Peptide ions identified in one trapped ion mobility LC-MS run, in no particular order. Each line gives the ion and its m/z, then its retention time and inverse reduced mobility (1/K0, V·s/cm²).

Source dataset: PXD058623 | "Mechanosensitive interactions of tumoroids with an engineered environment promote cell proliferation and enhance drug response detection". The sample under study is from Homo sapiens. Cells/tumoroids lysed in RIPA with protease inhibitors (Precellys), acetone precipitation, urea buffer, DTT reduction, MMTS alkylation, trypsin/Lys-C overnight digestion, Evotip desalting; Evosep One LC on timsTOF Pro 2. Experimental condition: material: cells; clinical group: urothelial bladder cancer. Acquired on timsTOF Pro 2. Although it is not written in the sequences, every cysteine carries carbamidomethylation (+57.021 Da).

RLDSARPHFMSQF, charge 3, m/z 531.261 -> 1/K0 0.775, RT 21.8 min
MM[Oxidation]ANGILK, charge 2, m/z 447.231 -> 1/K0 0.791, RT 15.8 min
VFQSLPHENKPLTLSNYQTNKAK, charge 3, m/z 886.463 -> 1/K0 1.031, RT 18.3 min
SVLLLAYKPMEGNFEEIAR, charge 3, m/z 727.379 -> 1/K0 0.981, RT 36.4 min
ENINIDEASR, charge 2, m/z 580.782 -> 1/K0 0.847, RT 14.4 min
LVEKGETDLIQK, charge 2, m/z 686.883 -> 1/K0 0.986, RT 13.8 min
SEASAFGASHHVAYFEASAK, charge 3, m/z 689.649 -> 1/K0 0.895, RT 18.5 min
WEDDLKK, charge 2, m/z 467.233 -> 1/K0 0.778, RT 10.2 min
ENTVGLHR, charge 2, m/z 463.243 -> 1/K0 0.768, RT 7.6 min
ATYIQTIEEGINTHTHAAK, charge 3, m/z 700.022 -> 1/K0 0.925, RT 29.4 min
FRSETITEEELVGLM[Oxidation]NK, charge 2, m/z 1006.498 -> 1/K0 1.154, RT 28.2 min
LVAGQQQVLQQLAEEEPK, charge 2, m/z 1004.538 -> 1/K0 1.231, RT 32.7 min
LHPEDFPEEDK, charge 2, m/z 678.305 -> 1/K0 0.915, RT 14.7 min
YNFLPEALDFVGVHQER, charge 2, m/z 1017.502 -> 1/K0 1.173, RT 40.1 min
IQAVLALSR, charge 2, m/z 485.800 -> 1/K0 0.816, RT 24.6 min
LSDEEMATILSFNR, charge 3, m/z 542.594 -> 1/K0 0.818, RT 37.6 min
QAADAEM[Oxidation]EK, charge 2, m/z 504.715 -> 1/K0 0.780, RT 4.6 min
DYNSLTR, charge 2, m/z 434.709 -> 1/K0 0.762, RT 11.5 min
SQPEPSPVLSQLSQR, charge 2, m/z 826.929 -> 1/K0 1.042, RT 25.5 min
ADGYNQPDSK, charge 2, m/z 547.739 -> 1/K0 0.817, RT 6.2 min
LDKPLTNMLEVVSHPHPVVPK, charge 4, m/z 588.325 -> 1/K0 0.858, RT 32.2 min
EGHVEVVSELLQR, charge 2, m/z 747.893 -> 1/K0 1.001, RT 28.6 min
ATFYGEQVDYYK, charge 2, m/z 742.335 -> 1/K0 1.003, RT 23.5 min
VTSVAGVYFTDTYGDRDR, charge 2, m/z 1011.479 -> 1/K0 1.215, RT 26.5 min
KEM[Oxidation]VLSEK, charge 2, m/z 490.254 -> 1/K0 0.798, RT 6.4 min
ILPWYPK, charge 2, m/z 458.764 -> 1/K0 0.783, RT 30.6 min
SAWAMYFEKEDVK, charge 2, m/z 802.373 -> 1/K0 1.063, RT 29.8 min
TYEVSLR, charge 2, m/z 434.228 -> 1/K0 0.775, RT 17.1 min
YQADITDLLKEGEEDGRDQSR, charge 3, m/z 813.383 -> 1/K0 0.991, RT 30.2 min
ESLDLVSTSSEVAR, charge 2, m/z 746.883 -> 1/K0 0.983, RT 24.0 min
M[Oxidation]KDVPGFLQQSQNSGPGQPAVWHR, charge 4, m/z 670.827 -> 1/K0 0.915, RT 23.2 min
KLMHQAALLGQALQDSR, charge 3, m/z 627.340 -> 1/K0 0.890, RT 22.8 min
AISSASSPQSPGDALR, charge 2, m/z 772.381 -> 1/K0 0.976, RT 15.5 min
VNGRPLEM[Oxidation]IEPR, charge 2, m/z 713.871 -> 1/K0 0.959, RT 15.5 min
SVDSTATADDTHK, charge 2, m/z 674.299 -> 1/K0 0.944, RT 5.6 min
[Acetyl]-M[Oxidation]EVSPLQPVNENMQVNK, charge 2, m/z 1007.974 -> 1/K0 1.138, RT 30.3 min
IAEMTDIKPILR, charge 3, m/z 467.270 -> 1/K0 0.797, RT 26.3 min
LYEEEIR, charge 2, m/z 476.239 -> 1/K0 0.833, RT 14.8 min
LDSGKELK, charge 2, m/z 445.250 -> 1/K0 0.798, RT 6.3 min
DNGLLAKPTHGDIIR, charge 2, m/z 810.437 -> 1/K0 1.055, RT 17.8 min
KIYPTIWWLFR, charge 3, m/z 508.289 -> 1/K0 0.789, RT 42.1 min
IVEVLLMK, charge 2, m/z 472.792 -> 1/K0 0.810, RT 32.0 min
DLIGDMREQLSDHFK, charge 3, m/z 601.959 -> 1/K0 0.819, RT 36.7 min
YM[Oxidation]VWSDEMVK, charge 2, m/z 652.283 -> 1/K0 0.929, RT 25.7 min
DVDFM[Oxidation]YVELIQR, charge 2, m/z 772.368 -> 1/K0 1.001, RT 37.1 min